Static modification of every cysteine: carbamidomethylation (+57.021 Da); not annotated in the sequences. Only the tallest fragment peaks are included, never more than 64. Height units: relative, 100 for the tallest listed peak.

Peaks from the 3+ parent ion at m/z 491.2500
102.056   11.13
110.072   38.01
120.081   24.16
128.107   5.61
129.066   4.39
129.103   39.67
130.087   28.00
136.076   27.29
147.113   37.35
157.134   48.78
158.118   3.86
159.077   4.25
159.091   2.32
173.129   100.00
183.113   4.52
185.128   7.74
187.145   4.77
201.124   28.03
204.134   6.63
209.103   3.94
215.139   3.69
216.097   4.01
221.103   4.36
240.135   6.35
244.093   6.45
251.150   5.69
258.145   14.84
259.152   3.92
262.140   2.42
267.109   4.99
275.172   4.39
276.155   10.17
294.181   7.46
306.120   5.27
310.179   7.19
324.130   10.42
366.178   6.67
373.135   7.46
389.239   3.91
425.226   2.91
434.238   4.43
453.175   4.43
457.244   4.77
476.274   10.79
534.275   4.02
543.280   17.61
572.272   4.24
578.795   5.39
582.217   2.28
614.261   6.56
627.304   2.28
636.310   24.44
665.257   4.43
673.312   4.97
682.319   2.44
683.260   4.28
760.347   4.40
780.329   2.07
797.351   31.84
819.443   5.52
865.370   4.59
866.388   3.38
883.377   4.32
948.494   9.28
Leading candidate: SLDAHEETISIEK
Probability correct: 0.99
Formula: C62H102N16O25
Explained intensity: 60%
Bond coverage: 10 of 12
From protein: Serine/threonine-protein phosphatase 4 regulatory subunit 1 (PPP4R1, Q8TF05)
Taxon: Homo sapiens
Order taken from the database: S1-L2, E7-T8
Fragment assignments: 102.056 = E immonium, 110.072 = H immonium, 129.103 = y(1)-H2O, 130.087 = y(1)-NH3, 147.113 = y(1), 173.129 = a(2), 183.113 = b(2)-H2O, 187.145 = int. TI-CO, 201.124 = b(2), 209.103 = int. AH, 215.139 = int. TI, 258.145 = y(2)-H2O, 267.109 = int. HE, 276.155 = y(2), 324.130 = int. DAH, 389.239 = y(3), 453.175 = int. DAHE, 476.274 = y(4), 534.275 = y(9)-H2O++, 543.280 = y(9)++, 578.795 = y(10)++, 627.304 = y(11)-H2O++, 636.310 = y(11)++, 819.443 = y(7), 865.370 = b(8)-H2O, 883.377 = b(8), 948.494 = y(8)
Another precursor seems to contribute: DIHM[Oxidation]TPSTDFYK (3+, m/z 490.89): 310.179 = y(2), 366.178 = b(3), 457.244 = y(3), 572.272 = y(4), 614.261 = b(5), 760.347 = y(6)

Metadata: Species: Homo sapiens. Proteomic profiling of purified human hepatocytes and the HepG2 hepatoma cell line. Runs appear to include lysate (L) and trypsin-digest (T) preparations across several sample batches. Conditions of this sample: method: Q Exactive, LC-MS/MS. Fragmentation type: HCD.